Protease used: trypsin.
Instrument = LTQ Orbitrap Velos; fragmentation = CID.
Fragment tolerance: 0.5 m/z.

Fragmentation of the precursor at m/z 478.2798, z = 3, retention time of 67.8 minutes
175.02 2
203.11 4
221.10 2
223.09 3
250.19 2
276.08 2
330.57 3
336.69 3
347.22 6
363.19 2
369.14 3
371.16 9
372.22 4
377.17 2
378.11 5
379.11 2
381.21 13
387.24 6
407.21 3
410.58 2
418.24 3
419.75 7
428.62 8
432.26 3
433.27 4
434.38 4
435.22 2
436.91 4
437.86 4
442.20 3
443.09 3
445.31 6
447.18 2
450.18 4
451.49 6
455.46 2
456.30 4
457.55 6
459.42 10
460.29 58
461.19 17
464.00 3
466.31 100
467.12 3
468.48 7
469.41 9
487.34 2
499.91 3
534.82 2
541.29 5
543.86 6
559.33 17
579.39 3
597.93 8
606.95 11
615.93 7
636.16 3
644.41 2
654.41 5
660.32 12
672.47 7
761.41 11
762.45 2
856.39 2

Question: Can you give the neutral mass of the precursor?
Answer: The calculation (m/z − 1.00728) × 3 returns 1431.818 Da.

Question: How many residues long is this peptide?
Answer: Number of residues: 14.

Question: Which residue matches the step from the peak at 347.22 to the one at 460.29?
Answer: Gap 113.07: leucine or isoleucine (L/I), residue mass 113.08.

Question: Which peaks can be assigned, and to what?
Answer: 276.08 is y2 +EK | 347.22 is y3 +A | 460.29 is y4 +L | 660.32 is y6 +TV | 761.41 is y7 +T | 381.21 is y7++ | 615.93 is y12++ | 203.11 is b2 +TT | 672.47 is b7 | 543.86 is b11++ | 579.39 is b12++ +A | 606.95 is y12-H2O++ | 654.41 is b7-H2O | 428.62 is b9-H2O++ or y8-H2O++ | 559.33 is y5 or b6 | 461.19 is y4 13C | 762.45 is y7 13C

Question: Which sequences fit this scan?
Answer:
1. TTLTAAITTVLAEK - 0.99

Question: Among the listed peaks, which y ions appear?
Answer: y2, y3, y4, y6, y7 and y12.

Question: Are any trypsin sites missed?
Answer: Missed cleavages: none.